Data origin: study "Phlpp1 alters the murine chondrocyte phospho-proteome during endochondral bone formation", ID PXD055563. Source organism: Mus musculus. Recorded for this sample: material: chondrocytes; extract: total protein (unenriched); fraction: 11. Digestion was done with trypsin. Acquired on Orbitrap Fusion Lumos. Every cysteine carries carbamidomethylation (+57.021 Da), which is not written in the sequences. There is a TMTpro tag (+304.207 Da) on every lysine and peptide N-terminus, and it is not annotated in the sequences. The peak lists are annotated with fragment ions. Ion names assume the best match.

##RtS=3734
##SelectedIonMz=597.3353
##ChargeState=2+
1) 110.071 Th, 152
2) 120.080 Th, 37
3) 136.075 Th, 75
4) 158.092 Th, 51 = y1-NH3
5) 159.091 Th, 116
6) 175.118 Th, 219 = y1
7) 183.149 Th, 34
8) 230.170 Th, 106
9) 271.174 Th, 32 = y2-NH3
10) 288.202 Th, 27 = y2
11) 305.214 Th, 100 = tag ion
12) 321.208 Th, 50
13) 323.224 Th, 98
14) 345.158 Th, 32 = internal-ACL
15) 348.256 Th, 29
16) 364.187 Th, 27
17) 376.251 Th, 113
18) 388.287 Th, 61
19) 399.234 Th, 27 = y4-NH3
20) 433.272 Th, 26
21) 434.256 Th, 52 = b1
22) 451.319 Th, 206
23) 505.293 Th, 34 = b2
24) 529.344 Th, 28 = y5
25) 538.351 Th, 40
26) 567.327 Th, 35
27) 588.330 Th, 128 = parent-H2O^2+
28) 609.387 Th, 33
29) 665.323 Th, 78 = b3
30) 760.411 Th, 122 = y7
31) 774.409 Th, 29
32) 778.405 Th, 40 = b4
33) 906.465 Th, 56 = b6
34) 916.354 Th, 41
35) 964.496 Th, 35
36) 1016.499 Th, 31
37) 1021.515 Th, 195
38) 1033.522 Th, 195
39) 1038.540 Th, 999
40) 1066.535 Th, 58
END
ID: EACLAGLR
Assignment confidence: very high
Next best: -
PTMs: only the fixed ones
Monoisotopic mass: 1192.6559 Da
Mass error: +0.1 ppm
Intensity explained: 27%
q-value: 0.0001
Source protein: Geranylgeranyl transferase type-1 subunit beta (Pggt1b, Q8BUY9)
Location: 145-152
Species: Mus musculus
Measured neutral mass: 1192.656 Da
Order not shown by the fragments: A5-G6